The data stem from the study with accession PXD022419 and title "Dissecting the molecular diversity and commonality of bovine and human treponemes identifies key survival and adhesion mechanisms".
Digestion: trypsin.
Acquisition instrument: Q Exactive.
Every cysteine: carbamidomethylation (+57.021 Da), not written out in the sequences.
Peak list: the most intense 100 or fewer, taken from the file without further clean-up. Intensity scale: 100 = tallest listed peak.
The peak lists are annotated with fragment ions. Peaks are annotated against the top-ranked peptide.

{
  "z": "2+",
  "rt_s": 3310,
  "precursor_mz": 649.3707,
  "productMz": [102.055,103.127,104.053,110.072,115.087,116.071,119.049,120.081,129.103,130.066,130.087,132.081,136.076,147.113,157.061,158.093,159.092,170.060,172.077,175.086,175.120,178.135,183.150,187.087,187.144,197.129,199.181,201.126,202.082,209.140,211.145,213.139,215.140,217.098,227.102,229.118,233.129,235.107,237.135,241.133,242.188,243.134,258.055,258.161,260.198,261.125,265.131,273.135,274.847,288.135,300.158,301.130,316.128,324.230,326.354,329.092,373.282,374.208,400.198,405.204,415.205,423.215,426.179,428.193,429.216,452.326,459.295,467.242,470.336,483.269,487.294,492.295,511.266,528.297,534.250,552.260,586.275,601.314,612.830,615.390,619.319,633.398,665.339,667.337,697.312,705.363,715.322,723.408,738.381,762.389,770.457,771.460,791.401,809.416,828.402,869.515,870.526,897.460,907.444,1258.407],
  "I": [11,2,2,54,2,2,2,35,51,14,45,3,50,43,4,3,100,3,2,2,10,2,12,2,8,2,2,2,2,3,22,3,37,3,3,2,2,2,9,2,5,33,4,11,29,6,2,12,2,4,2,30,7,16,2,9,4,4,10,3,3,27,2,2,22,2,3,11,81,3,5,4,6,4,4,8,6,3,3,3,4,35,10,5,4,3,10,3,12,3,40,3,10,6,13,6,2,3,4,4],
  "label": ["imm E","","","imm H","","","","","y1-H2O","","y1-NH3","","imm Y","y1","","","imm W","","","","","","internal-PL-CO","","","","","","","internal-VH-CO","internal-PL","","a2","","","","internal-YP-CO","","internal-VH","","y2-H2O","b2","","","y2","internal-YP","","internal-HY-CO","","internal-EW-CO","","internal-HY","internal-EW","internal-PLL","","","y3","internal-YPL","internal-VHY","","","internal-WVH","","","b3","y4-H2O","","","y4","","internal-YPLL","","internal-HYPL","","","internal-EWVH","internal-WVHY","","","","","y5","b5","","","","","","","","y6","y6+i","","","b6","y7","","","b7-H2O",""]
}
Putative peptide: IEWVHYPLLK
Probability correct: 99%
Formula: C65H96N14O14
Mass error: +2.9 ppm
Intensity explained: 76%
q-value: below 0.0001
Precursor neutral mass: 1296.727 Da